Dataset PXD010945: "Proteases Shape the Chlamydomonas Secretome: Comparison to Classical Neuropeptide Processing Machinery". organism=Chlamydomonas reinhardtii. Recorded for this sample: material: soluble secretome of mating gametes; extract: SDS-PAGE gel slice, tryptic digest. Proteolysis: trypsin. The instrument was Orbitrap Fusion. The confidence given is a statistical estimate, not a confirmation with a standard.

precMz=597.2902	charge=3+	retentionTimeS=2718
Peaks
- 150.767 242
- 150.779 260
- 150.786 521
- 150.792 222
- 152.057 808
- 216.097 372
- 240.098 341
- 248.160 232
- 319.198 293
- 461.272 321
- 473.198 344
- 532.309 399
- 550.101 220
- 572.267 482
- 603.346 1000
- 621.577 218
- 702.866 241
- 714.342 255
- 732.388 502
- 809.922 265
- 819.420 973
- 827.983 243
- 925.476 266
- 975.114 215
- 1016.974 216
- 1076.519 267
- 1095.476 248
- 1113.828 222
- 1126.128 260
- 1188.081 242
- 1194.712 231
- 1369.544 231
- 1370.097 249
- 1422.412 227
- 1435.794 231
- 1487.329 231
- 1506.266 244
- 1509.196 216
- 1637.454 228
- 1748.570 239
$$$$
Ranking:
1. SQEQVAAEQSEAAAAATK	confident
Elemental formula: C72H120N22O31
Bonds covered: 11 of 17
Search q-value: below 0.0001
Protein: PB1 domain-containing protein (CHLRE_10g430501v5, A0A2K3D9U2)
Neutral mass: 1788.849 Da
Order not fixed by the main ion series: S1-Q2, E3-Q4, E8-Q9, T17-K18
Annotation:
ion	m/z
y2 +TK	248.16
y3 +A	319.20
y5 +AA	461.27
y6 +A	532.31
y7 +A	603.35
y8 +E	732.39
y9 +S	819.42
y11 +EQ	1076.52
b2 +SQ	216.10
b4 +EQ	473.20
b5 +V	572.27
b7 +AA	714.34